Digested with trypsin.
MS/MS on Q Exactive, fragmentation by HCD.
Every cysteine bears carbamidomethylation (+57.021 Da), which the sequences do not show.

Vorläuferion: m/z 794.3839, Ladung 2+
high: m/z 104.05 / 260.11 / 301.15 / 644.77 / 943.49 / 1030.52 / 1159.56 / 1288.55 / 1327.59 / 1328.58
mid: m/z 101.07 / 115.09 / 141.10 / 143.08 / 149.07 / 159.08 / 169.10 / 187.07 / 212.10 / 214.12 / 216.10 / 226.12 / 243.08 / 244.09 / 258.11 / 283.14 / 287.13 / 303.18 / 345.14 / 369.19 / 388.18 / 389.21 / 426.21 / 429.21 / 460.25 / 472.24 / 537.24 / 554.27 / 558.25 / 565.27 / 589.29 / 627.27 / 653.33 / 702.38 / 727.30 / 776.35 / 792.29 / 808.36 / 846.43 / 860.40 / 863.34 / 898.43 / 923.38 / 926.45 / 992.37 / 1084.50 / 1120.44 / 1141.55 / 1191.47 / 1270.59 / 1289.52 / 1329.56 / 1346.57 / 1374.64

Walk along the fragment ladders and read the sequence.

Precursor: m/z 794.3839; charge: 2+; neutral mass: 1586.753 Da.

y ladder, read from the C-terminal end, beginning with water plus a proton (19.018):
y(n) 389.21: +370.19 = a stretch of undetermined residues
y(n) 460.25: +71.04 = A
y(n) 589.29: +129.04 = E
y(n) 702.38: +113.09 = L/I
y(n) 846.43: +144.05 = tentatively G + S, order unknown
y(n) 943.49: +97.06 = P
y(n) 1030.52: +87.03 = S
y(n) 1159.56: +129.04 = E
y(n) 1374.64: +215.08 = tentatively N + T, or Q + S, order unknown
From the end of the y ladder to the whole peptide (MH+): 213.12 = tentatively G + R, or N + V, order unknown

b ladder, starting at 1.007 for a proton, read from the N-terminus:
b2 143.08: +142.07 = possibly A + A
b3 214.12: +71.04 = A
b4 301.15: +87.03 = S
b5 429.21: +128.06 = Q
b6 558.25: +129.04 = E

Reading, N- to C-terminus: {142.07}ASQESP{144.05}LEA{370.19} (unresolved stretches are given as masses). Mass does not tell L from I, so L stands for either.

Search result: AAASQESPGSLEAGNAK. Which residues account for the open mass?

142.07 Da is AA, whose residues add up to 142.074.
144.05 Da is GS, whose residues add up to 144.053.
370.19 Da is GNAK, whose residues add up to 370.196.
Peptide mass: 1586.754 Da (calculated).

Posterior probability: 0.99
Marked peaks:
immonium Q: 101.07
a2+: 115.09
b2+: 143.08
internal AS: 159.08
b3+: 214.12
internal SQ: 216.10
internal QE: 258.11
b4-H2O+: 283.14
internal ASQ: 287.13
b4+: 301.15
internal SQE: 345.14
y4+: 389.21
b5+: 429.21
y5+: 460.25
y10++: 472.24
b6+: 558.25
y6+: 589.29
b7-H2O+: 627.27
y7+: 702.38
y9+: 846.43
y10-NH3+: 926.45
y10+: 943.49
y11+: 1030.52
y12-H2O+: 1141.55
y12+: 1159.56
y13-NH3+: 1270.59
y14+: 1374.64